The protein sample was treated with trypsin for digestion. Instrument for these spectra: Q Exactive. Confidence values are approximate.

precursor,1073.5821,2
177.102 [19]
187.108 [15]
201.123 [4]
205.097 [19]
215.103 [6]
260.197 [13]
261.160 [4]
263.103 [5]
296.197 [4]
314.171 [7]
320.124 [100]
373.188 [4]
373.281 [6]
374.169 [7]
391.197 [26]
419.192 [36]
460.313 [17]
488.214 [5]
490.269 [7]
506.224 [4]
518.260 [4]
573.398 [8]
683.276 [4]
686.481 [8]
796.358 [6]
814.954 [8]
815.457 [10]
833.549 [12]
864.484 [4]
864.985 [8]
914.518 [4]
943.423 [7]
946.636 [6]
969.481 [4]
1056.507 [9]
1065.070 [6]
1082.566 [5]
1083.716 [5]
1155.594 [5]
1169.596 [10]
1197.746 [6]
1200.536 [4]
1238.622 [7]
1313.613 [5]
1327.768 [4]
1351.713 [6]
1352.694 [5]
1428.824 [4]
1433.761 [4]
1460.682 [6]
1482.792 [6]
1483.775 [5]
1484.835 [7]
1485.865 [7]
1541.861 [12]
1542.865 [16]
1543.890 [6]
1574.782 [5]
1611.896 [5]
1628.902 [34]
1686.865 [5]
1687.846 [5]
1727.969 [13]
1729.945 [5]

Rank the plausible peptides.
GFDVVSGGTENHLFLLSLIK (confident)

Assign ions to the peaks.
177.102 (a2), 187.108 (int. VS), 201.123 (int. LS), 205.097 (b2), 215.103 (int. DV), 260.197 (y2), 261.160 (int. LF), 263.103 (int. FD), 314.171 (int. DVV), 320.124 (b3), 373.281 (y3), 391.197 (a4), 419.192 (b4), 460.313 (y4), 490.269 (a5), 518.260 (b5), 573.398 (y5), 686.481 (y6), 814.954 (y15 2+), 815.457 (y15 2+ iso1), 833.549 (y7), 864.484 (y16 2+), 864.985 (y16 2+ iso1), 946.636 (y8), 1065.070 (parent-NH3 2+), 1197.746 (y10), 1200.536 (b12), 1313.613 (b13), 1460.682 (b14), 1484.835 (y13), 1541.861 (y14), 1542.865 (y14 iso1), 1628.902 (y15), 1727.969 (y16)

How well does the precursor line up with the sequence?
The theoretical m/z is 1073.5808, which gives an error of +1.2 ppm.